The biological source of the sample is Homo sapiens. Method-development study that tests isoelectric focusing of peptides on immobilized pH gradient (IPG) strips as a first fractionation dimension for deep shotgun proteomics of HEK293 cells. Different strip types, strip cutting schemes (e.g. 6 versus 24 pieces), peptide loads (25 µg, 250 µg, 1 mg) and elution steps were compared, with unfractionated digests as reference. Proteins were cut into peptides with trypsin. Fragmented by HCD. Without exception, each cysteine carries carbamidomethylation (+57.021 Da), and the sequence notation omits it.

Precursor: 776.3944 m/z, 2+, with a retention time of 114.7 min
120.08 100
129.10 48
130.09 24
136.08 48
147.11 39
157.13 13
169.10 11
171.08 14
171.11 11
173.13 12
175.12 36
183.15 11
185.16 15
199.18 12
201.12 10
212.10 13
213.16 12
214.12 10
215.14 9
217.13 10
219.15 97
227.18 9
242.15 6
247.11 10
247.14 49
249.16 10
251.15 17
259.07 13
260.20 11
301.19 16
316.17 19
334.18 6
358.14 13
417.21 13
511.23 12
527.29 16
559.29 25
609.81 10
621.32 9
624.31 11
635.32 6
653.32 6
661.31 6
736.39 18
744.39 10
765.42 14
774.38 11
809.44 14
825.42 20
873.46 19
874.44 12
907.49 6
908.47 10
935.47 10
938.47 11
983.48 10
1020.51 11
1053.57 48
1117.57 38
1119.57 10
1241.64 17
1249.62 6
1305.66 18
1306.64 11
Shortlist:
1. FVSTPFHEIM(ox)SLK, probability 99%
Elemental formula: C72H110N16O20S
Theoretical neutral mass: 1550.7803 Da
Precursor error: -3.9 ppm
Explained intensity: 56%
Organism: Homo sapiens
Neutral mass: 1550.774 Da
Stretches of unproven order: F1-V2, E8-S11
Peak assignments: immonium F = 120.08; y1-H2O = 129.10; y1-NH3 = 130.09; y1 = 147.11; internal-SL-CO = 173.13; internal-SL = 201.12; a2 = 219.15; b2 = 247.14; y2 = 260.20; b3-H2O = 316.17; b3 = 334.18; b4-H2O = 417.21; internal-PFHE = 511.23; y9-CH4SO++ = 527.29; y9++ = 559.29; y10++ = 609.81; internal-PFHEI = 624.31; y6 = 736.39; y7 = 873.46; y8 = 1020.51; y9-CH4SO = 1053.57; y9 = 1117.57; y11 = 1305.66